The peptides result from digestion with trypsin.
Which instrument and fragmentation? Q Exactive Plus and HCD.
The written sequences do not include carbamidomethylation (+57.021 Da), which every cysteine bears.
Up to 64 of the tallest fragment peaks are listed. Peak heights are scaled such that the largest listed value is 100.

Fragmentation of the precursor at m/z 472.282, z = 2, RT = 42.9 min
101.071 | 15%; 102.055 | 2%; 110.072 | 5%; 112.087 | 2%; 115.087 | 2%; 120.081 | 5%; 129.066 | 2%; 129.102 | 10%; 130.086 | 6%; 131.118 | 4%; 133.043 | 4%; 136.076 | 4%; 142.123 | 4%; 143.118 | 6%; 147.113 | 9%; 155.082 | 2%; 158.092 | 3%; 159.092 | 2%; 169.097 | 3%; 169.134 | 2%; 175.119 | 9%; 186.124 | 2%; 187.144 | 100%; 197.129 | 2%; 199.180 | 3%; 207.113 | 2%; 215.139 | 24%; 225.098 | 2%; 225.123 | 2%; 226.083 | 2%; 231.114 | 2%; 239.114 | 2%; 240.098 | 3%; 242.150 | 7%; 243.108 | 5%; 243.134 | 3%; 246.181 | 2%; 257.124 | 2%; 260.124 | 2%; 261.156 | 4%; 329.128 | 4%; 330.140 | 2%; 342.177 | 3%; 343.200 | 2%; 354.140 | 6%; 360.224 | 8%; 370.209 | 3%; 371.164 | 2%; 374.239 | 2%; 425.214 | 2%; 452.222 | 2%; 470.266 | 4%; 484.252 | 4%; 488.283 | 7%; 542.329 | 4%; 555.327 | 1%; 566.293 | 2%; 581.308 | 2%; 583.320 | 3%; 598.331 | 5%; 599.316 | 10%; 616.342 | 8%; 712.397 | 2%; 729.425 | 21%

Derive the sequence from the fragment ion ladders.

Precursor m/z 472.282, charge 2+, neutral mass 942.549 Da.

Start at 19.018 (water plus a proton) and follow the y series from the C-terminus:
y1 147.113: +128.095 = K
y2 246.181: +99.068 = V
y3 360.224: +114.043 = N
y4 488.283: +128.059 = Q
y5 616.342: +128.059 = Q
y6 729.425: +113.083 = L/I
Remaining mass between the last y ion and MH+: 214.13 = maybe L/I + T; order not shown

These singly charged ions give only part of the sequence: {214.13}LQQNVK. Any L could be I.

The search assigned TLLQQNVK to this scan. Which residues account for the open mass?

TL weighs 214.132, for the gap of 214.13.
Total: 942.550 Da calculated, 942.549 Da from the precursor.

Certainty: 0.99
Fragment annotation: Q immonium = 101.071 | y1-H2O+ = 129.102 | y1-NH3+ = 130.086 | y1+ = 147.113 | a2+ = 187.144 | b2-H2O+ = 197.129 | b2+ = 215.139 | LQ internal = 242.150 | QN internal = 243.108 | y2+ = 246.181 | QQ internal = 257.124 | QNV internal = 342.177 | y3-NH3+ = 343.200 | y3+ = 360.224 | LQQ internal = 370.209 | QQN internal = 371.164 | LQQN internal = 484.252 | y4+ = 488.283 | y5-NH3+ = 599.316 | y5+ = 616.342 | y6-NH3+ = 712.397 | y6+ = 729.425